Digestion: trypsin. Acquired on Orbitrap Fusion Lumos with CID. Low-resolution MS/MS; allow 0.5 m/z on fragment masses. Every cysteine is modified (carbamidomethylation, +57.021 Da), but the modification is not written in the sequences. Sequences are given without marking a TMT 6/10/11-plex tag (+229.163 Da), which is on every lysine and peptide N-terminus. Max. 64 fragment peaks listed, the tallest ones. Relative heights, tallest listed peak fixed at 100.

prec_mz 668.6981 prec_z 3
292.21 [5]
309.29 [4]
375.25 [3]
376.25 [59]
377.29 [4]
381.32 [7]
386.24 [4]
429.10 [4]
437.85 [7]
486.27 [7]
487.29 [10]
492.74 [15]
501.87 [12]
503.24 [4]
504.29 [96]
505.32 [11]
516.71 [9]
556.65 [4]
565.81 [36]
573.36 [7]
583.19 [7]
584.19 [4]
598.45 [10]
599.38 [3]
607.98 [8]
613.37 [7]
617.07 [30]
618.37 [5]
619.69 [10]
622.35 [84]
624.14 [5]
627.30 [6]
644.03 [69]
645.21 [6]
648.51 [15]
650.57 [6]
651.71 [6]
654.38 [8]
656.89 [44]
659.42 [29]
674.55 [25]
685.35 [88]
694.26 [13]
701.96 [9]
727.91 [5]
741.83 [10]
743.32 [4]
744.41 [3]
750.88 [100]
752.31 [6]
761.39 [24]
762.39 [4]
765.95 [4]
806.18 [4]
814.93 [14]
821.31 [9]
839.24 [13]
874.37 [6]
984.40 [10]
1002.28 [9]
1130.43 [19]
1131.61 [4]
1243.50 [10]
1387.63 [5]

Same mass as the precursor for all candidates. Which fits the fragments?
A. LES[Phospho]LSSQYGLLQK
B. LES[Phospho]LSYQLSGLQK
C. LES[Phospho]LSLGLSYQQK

It is B, LES[Phospho]LSYQLSGLQK. Matching the b and y ions to the spectrum gives 9 for A, 18 for B and 6 for C.

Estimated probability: 95%
Labelled peaks:
750.88: b11 2+
504.29: y2
685.35: b10-H2O 2+
622.35: b8 2+
376.25: y1
656.89: b9-H2O 2+
565.81: b7 2+
617.07: b9-H3PO4 2+ or y3
674.55: y4 or y10-H2O 2+
761.39: y5
1130.43: b7
492.74: b6-H2O 2+ or y7-H2O 2+
814.93: b12 2+
694.26: b10 2+
839.24: b5
501.87: y7 2+ or b6 2+
505.32: y2 13C
984.40: b6-H2O or y7-H2O
1243.50: b8
741.83: b11-H2O 2+
487.29: y2-NH3
1002.28: b6 or y7
701.96: b11-H3PO4 2+
516.71: b7-H3PO4 2+
821.31: b5-H2O
654.38: b4-H3PO4
381.32: y5 2+
613.37: b8-H2O 2+
573.36: b8-H3PO4 2+
437.85: y6 2+
583.19: y8 2+
486.27: y2-H2O
752.31: b4
874.37: y6
1387.63: b10
762.39: y5 13C
743.32: y5-H2O
556.65: b7-H2O 2+
1131.61: b7 13C
765.95: b12-H3PO4 2+
309.29: y3 2+
377.29: y1 13C